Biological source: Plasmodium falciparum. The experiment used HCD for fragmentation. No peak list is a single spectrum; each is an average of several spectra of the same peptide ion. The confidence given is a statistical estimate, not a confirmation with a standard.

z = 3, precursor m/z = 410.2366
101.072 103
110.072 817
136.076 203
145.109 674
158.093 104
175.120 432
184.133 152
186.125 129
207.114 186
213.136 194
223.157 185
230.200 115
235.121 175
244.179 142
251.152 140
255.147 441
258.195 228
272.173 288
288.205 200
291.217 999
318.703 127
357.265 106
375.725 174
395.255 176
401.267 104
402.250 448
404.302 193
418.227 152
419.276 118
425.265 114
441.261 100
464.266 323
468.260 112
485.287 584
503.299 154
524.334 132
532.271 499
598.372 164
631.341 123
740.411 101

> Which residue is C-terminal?
R (arginine).

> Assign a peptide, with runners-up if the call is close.
[iTRAQ4plex]-IC[Carbamidomethyl]NVLNVPR (very strong)

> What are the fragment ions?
[(175.120, "y1"), (272.173, "y2"), (186.125, "y3^2+"), (485.287, "y4"), (598.372, "y5"), (258.195, "b1"), (418.227, "b2"), (532.271, "b3"), (631.341, "b4"), (158.093, "y1-NH3"), (255.147, "y2-NH3"), (468.260, "y4-NH3"), (230.200, "a1"), (145.109, "intact tag")]

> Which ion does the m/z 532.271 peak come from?
The ion b3 gives the peak at m/z 532.271; it corresponds to the first 3 residues (ICN), charge 1+.